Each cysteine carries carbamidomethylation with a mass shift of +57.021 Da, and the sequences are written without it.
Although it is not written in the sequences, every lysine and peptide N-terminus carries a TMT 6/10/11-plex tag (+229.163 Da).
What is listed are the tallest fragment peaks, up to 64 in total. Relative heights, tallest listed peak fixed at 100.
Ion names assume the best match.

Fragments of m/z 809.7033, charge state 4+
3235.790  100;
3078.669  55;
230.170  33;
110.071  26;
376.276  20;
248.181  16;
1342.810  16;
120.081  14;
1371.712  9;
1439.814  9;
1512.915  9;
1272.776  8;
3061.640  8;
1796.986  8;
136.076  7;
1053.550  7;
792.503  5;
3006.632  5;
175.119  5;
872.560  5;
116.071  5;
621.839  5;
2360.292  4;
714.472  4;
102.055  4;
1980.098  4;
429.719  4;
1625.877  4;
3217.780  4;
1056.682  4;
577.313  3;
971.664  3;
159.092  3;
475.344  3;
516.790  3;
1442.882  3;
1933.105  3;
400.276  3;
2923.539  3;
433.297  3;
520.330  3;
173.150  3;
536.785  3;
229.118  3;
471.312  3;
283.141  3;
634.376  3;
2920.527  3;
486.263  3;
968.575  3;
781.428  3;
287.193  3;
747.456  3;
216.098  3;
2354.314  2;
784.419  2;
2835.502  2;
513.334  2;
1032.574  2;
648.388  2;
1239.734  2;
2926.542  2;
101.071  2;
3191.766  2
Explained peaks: 376.276 y1 +K, 781.428 y4 +FEE, 1239.734 y6 +KT, 1439.814 y8 +AE, 1625.877 y10 +AD, 2360.292 y14, 287.193 b1 +G, 400.276 b2 +I, 471.312 b3 +A, 634.376 b4 +Y, 747.456 b5 +I, 1796.986 b12, 2354.314 b15 +AEK, 3235.790 precursor, 102.055 imm(E), 120.081 imm(F), 136.076 imm(Y), 230.170 cleaved tag
Peptide: GIAYIEFKTEADAEKTFEEK [0.99]
PTMs: only the fixed ones; Precursor mass error: +0.2 ppm; Matched intensity: 45%; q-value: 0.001; Protein: Nucleolin (NCL, P19338); Location: 430-449; Taxon: Homo sapiens; Neutral mass: 3234.784 Da

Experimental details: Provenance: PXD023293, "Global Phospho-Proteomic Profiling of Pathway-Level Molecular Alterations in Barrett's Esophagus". The biological material was derived from Homo sapiens. Experimental condition: material: esophageal biopsy; multiplexed: Barrett's esophagus, paired adjacent normal and non-Barrett's control biopsies. The digesting enzyme was trypsin. The mass spectrometer was Q Exactive HF-X. Fragment peaks have been charge-reduced to 1+ wherever their charge could be determined.